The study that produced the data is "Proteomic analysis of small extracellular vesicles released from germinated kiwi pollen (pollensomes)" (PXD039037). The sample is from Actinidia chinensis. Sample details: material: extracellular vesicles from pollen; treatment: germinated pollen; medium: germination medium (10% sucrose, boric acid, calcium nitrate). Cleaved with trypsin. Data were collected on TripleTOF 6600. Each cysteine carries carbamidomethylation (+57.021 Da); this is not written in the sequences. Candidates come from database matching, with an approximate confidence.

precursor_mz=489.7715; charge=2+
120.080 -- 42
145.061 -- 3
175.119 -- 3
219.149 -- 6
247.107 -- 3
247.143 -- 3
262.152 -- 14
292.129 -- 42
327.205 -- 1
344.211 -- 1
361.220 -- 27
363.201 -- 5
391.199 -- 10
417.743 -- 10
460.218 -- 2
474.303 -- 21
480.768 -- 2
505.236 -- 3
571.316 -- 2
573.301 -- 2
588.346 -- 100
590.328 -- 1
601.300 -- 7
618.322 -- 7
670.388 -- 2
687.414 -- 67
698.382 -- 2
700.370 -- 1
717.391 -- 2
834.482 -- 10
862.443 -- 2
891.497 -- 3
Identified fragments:
m/z 175.119: y1
m/z 262.152: y2
m/z 361.220: y3
m/z 474.303: y4
m/z 588.346: y5
m/z 687.414: y6
m/z 344.211: y6^2+
m/z 834.482: y7
m/z 417.743: y7^2+
m/z 891.497: y8
m/z 145.061: b2
m/z 292.129: b3
m/z 391.199: b4
m/z 505.236: b5
m/z 618.322: b6
m/z 717.391: b7
m/z 571.316: y5-NH3
m/z 670.388: y6-NH3
m/z 601.300: b6-NH3
m/z 700.370: b7-NH3
m/z 363.201: a4
m/z 590.328: a6
m/z 480.768: precursor-H2O^2+
m/z 219.149: int(FV-CO)
m/z 247.143: int(FV)
m/z 327.205: int(VNL)
m/z 120.080: imm. F
Candidates:
- SGFVNLVSR (prob. 0.99)
Calculated monoisotopic mass: 977.5294 Da | Share of listed intensity explained: 97% | Cleavages seen: 8 of 8 | Stretches of unproven order: none